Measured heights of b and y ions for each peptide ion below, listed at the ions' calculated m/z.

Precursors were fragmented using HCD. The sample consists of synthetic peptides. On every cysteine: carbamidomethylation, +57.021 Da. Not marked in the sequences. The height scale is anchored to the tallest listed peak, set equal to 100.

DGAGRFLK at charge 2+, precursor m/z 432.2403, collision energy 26
147.113	27	y1
173.056	21	b2
244.093	5	b3
260.197	4	y2
301.114	1	b4
302.646	2	b6 2+
310.698	2	y5 2+
346.216	14	y6 2+
359.188	1	b7 2+
374.727	100	y7 2+
407.265	2	y3
457.215	5	b5
604.284	14	b6
620.388	29	y5
691.425	16	y6
717.368	35	b7
748.446	4	y7

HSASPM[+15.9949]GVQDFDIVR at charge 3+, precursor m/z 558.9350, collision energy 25
175.119	5	y1
225.098	1	b2
240.614	7	b5 2+
274.187	7	y2
296.135	1	b3
314.131	34	b6 2+
325.187	1	y5 2+
342.642	52	b7 2+
382.701	1	y6 2+
383.167	16	b4
387.271	9	y3
392.176	19	b8 2+
446.730	12	y7 2+
456.206	2	b9 2+
480.220	2	b5
496.264	2	y8 2+
502.298	14	y4
513.719	3	b10 2+
524.775	1	y9 2+
587.253	1	b11 2+
598.292	1	y10 2+
627.255	34	b6
644.767	1	b12 2+
646.819	5	y11 2+
649.367	20	y5
684.277	70	b7
701.309	1	b13 2+
764.394	48	y6
783.345	21	b8
892.452	100	y7
911.404	2	b9
991.521	2	y8
1026.431	3	b10
1048.542	11	y9
1288.526	1	b12

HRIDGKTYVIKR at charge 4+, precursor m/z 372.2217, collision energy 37
147.587	8	b2 2+
175.119	100	y1
261.643	20	b4 2+
294.167	10	b2
303.214	45	y2
354.201	10	b6 2+
404.725	10	b7 2+
416.298	54	y3
515.366	19	y4
522.278	14	b4
579.300	8	b5
656.380	4	b11 2+
678.430	5	y5
707.395	8	b6
779.477	5	y6

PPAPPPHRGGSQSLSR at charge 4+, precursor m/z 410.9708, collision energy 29
175.119	13	y1
188.121	2	y3 2+
195.113	9	b2
231.637	2	y4 2+
262.151	45	y2
266.150	28	b3
284.161	2	b8 3+
351.186	4	b11 3+
363.203	62	b4
375.235	35	y3
393.872	9	b12 3+
394.543	10	y11 3+
422.883	3	b13 3+
425.738	2	b8 2+
426.894	32	y12 3+
454.248	8	b9 2+
459.244	75	y13 3+
460.255	11	b5
462.267	60	y4
474.254	11	y9 2+
482.759	4	b10 2+
515.274	4	y15 3+
526.275	17	b11 2+
542.784	37	y10 2+
557.308	2	b6
590.305	25	b12 2+
591.310	100	y11 2+
633.821	14	b13 2+
639.837	53	y12 2+
688.363	57	y13 2+
723.882	12	y14 2+
791.401	3	y8

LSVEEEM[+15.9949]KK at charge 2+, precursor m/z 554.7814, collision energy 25
147.113	8	y1
201.123	35	b2
275.208	3	y2
300.192	4	b3
340.668	1	y5 2+
405.189	5	y6 2+
422.243	8	y3
429.234	8	b4
454.723	100	y7 2+
498.239	98	y8 2+
551.286	13	y4
558.277	4	b5
680.328	26	y5
687.320	2	b6
809.371	52	y6
834.355	2	b7
908.439	37	y7
962.450	4	b8
995.471	18	y8

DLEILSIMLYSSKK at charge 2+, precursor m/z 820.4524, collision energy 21
147.113	7	y1
229.118	19	b2
358.161	88	b3
362.240	7	y3
449.272	29	y4
471.245	68	b4
584.329	48	b5
585.334	7	y10 2+
612.335	34	y5
641.876	35	y11 2+
671.361	10	b6
706.397	42	y12 2+
725.419	24	y6
762.939	43	y13 2+
856.460	55	y7
915.486	16	b8
969.544	32	y8
1028.570	10	b9
1056.576	100	y9
1169.660	74	y10
1282.744	19	y11

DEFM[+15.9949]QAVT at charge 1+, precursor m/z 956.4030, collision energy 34
120.066	3	y1
219.134	3	y2
245.077	78	b2
392.145	100	b3
539.181	52	b4
667.239	17	b5
738.276	40	b6
837.345	2	b7

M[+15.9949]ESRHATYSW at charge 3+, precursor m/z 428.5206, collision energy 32
205.097	100	y1
277.085	12	b2
292.129	26	y2
329.142	91	b5 2+
364.661	85	b6 2+
415.185	88	b7 2+
496.716	8	b8 2+
520.218	29	b4
657.277	54	b5
728.314	26	b6
829.362	29	b7

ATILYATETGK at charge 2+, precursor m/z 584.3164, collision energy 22
147.113	1	y1
173.092	14	b2
204.134	3	y2
286.176	30	b3
305.182	4	y3
385.190	1	y7 2+
399.260	28	b4
434.225	5	y4
441.732	3	y8 2+
498.274	20	y9 2+
535.272	15	y5
548.798	3	y10 2+
562.324	8	b5
606.309	42	y6
633.361	3	b6
734.408	1	b7
769.373	100	y7
863.451	1	b8
882.457	55	y8
964.499	1	b9
995.541	18	y9
1096.589	1	y10